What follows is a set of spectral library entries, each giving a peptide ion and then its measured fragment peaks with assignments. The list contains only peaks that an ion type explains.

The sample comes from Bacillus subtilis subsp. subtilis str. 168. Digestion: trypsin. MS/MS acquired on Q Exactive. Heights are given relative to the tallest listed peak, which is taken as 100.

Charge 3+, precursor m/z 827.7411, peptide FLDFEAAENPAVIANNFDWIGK
(102.055,5%) Imm-E
(120.081,99%) Imm-F
(129.102,27%) y1-H2O+
(130.086,12%) y1-NH3+
(141.102,16%) int(PA-CO)
(143.082,4%) int(AA)
(147.113,17%) y1+
(157.134,7%) int(IA-CO)
(159.092,26%) Imm-W
(169.097,32%) int(PA)
(185.128,6%) int(IA)
(185.165,12%) int(VI-CO)
(186.089,7%) int(AN)
(186.124,12%) y2-H2O+
(187.107,8%) y2-NH3+
(201.086,13%) int(EA)
(204.134,100%) y2+
(212.102,11%) int(NP)
(213.160,4%) int(VI)
(226.082,9%) int(EN-H2O)
(229.093,9%) int(NN)
(233.165,75%) a2+
(235.108,12%) int(DF-CO)
(244.092,15%) int(EN)
(261.160,37%) b2+
(263.102,13%) int(DF)
(268.165,22%) int(PAV)
(277.118,9%) int(FE)
(283.139,7%) int(NPA)
(302.112,5%) int(DW)
(315.130,10%) int(AEN)
(317.218,33%) y3+
(348.155,12%) int(FEA)
(376.188,46%) b3+
(377.146,5%) int(NFD)
(381.248,4%) int(PAVI)
(382.209,5%) int(NPAV)
(386.167,9%) int(AAEN)
(392.145,14%) int(DFE)
(412.183,4%) int(AENP)
(419.193,5%) int(FEAA)
(449.182,5%) int(FDW)
(463.182,13%) int(DFEA)
(491.189,9%) int(NNFD)
(495.258,6%) a4+
(503.298,35%) y4+
(505.228,4%) int(LDFE)
(523.253,5%) b4+
(563.225,9%) int(NFDW)
(618.325,20%) y5+
(634.284,3%) b5-H2O+
(652.296,10%) b5+
(723.335,18%) b6+
(765.394,15%) y6+
(794.373,20%) b7+
(879.432,19%) y7+
(905.403,4%) b8-H2O+
(923.412,37%) b8+
(976.451,8%) y8-NH3+
(993.479,62%) y8+
(1019.441,20%) b9-H2O+
(1037.457,97%) b9+
(1047.491,7%) y9-NH3+
(1064.515,78%) y9+
(1134.513,12%) b10+
(1160.577,11%) y10-NH3+
(1177.598,78%) y10+
(1188.521,7%) b11-NH3+
(1205.545,18%) b11+
(1276.665,35%) y11+
(1304.605,6%) b12+
Confidence: secure

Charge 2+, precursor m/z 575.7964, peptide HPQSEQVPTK
(101.072,3%) Imm-Q
(110.072,100%) Imm-H
(129.102,38%) y1-H2O+
(130.086,24%) y1-NH3+
(147.113,55%) y1+
(171.112,9%) int(PT-CO)
(199.108,10%) int(PT)
(226.119,13%) int(PQ)
(235.119,47%) b2+
(248.160,18%) y2+
(327.202,9%) y3-H2O+
(345.167,13%) b3-H2O+
(345.212,79%) y3+
(444.282,5%) y4+
(507.264,8%) y9++
(570.249,7%) int(PQSEQ)
(669.316,11%) int(PQSEQV)
(689.301,9%) b6-H2O+
(707.309,8%) b6+
(806.373,21%) b7+
(916.468,10%) y8+
(1013.524,13%) y9+
Confidence: secure